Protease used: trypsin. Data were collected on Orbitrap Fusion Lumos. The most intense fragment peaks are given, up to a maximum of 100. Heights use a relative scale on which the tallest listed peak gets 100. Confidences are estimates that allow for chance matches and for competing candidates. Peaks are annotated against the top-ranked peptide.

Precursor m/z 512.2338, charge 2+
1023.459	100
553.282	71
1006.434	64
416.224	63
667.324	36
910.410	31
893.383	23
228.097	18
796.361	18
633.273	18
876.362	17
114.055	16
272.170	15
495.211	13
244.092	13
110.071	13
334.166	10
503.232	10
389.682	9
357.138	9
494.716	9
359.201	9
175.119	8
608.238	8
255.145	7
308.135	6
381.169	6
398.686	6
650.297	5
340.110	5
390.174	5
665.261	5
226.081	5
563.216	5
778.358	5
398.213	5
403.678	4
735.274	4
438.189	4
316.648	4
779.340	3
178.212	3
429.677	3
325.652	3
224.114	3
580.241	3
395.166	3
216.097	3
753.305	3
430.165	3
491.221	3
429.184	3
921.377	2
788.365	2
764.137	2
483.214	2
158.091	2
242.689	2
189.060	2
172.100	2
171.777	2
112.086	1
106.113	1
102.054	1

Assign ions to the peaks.
175.119 y_1, 272.170 y_2, 359.201 y_3, 416.224 y_4, 553.282 y_5, 667.324 y_6, 334.166 y_6 2+, 796.361 y_7, 398.686 y_7 2+, 910.410 y_8, 114.055 b_1, 228.097 b_2, 357.138 b_3, 608.238 b_5, 665.261 b_6, 158.091 y_1-NH3, 255.145 y_2-NH3, 398.213 y_4-H2O, 650.297 y_6-NH3, 325.652 y_6-NH3 2+, 778.358 y_7-H2O, 779.340 y_7-NH3, 389.682 y_7-H2O 2+, 390.174 y_7-NH3 2+, 893.383 y_8-NH3, 340.110 b_3-NH3, 735.274 b_7-NH3, 580.241 a_5, 503.232 precursor-H2O 2+, 1023.459 precursor, 216.097 int NE-CO, 226.081 int NE-H2O, 244.092 int NE, 102.054 E immonium, 110.071 H immonium, 112.086 R-NH3 immonium

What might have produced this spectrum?
[+42.0106]-ANENHGSPR
Confidence: 99%
Also possible: nothing close

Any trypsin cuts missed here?
Zero.

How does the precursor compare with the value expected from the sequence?
Error +0.1 ppm vs. calculated m/z 512.2338.

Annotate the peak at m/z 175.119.
Peak m/z 175.119 -> y_1: the last residue (R), charge 1+.